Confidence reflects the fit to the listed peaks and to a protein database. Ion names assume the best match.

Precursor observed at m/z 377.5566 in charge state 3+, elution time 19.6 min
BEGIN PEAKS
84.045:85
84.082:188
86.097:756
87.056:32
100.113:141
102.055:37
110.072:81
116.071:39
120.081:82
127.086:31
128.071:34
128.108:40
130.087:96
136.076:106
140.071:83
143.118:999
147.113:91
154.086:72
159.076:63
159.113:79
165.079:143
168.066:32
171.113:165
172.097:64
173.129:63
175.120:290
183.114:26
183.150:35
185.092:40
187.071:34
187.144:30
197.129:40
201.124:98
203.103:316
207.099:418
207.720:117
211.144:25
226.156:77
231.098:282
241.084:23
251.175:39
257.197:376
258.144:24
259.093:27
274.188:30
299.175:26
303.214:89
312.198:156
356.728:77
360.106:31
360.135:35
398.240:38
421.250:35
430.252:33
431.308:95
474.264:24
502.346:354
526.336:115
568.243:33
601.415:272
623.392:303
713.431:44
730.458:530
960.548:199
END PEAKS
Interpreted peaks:
84.045  Imm-E-18
84.082  Imm-K-17
86.097  Imm-L/I
102.055  Imm-E
143.118  a2
171.113  b2
175.120  y1
203.103  int. TE-28
231.098  int. TE
241.084  int. EE-18
257.197  int. KK
259.093  int. EE
303.214  y2
356.728  y6-18^2+
421.250  y7-18^2+
430.252  y7^2+
431.308  y3
502.346  y4
601.415  y5
713.431  y6-17
730.458  y6
960.548  y8
Call: GITEEVAKKR
ID confidence: 0.99
Not ruled out: none found
Elemental formula: C48H87N15O16
Error: +2.2 ppm
Backbone bonds with an ion: 8 of 9
Measured neutral mass: 1129.648 Da
Order taken from the database: G1-I2

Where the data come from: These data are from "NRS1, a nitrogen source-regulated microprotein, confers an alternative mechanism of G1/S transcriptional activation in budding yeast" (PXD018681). The sample under study is from Saccharomyces cerevisiae. Conditions of this sample: strain: S288C (BY4741); material: cells; extract: anti-MYC immunoprecipitate. Cleavage enzyme: trypsin. Mass spectrometer: Q Exactive HF.